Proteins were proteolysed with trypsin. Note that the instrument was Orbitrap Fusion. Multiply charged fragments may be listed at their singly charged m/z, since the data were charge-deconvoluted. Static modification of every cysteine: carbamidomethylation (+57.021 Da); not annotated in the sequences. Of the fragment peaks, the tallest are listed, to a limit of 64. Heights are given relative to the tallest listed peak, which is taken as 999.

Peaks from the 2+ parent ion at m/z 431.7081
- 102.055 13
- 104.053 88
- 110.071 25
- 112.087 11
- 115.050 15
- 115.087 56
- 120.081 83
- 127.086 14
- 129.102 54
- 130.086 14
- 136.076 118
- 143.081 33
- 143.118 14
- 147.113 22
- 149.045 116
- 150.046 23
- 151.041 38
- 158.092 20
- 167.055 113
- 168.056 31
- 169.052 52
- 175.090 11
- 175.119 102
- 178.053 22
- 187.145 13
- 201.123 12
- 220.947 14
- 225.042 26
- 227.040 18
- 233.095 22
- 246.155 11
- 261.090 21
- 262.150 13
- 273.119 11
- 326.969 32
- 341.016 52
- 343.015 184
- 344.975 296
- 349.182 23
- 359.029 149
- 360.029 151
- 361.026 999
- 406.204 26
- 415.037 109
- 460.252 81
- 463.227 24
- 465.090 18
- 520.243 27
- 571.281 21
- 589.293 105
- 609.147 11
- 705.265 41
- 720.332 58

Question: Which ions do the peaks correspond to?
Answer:
102.055  immonium E
104.053  immonium M
112.087  immonium R-NH3
115.087  a2
143.081  b2
158.092  y1-NH3
175.119  y1
273.119  y2-NH3
460.252  y4
571.281  y5-H2O
589.293  y5
720.332  y6

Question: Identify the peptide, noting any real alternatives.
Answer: AAMEAVDR, probability 99%

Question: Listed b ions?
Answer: b2.

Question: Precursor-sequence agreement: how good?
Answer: Theoretical m/z = 431.7080, thus error = +0.2 ppm.

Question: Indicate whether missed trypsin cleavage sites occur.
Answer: No, none.